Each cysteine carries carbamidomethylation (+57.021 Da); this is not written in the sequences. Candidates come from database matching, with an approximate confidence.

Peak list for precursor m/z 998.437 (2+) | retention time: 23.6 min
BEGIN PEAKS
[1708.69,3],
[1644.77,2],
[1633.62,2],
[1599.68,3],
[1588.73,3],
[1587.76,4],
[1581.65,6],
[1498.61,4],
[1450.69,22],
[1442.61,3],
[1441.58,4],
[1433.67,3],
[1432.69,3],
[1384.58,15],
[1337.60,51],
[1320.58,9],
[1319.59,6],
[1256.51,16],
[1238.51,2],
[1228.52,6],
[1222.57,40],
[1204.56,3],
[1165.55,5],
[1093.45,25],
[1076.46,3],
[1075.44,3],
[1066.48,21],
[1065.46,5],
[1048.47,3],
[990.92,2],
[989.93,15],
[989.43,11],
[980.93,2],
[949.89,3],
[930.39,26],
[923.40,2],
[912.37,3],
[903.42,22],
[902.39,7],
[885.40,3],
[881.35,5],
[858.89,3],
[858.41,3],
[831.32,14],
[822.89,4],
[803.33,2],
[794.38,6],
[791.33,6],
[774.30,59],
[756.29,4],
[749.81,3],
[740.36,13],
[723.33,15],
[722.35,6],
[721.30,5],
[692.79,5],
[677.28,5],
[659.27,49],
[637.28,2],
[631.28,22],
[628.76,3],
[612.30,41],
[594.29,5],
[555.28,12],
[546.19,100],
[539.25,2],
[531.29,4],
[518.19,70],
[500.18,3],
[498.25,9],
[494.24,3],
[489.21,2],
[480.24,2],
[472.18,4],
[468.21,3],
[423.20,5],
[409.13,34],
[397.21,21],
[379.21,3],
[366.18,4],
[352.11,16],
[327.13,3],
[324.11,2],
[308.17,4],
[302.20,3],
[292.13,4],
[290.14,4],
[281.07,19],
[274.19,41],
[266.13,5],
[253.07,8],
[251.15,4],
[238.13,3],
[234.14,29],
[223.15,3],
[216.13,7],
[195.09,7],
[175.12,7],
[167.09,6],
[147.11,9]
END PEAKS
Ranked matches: no reliable match
Measured neutral mass: 1994.859 Da

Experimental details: Organism of origin: Ursus arctos arctos. Conditions of this sample: material: blood plasma (EDTA); extract: 50K MWCO filter permeate. Digested with trypsin. Fragmentation by HCD; spectra measured on Q Exactive HF.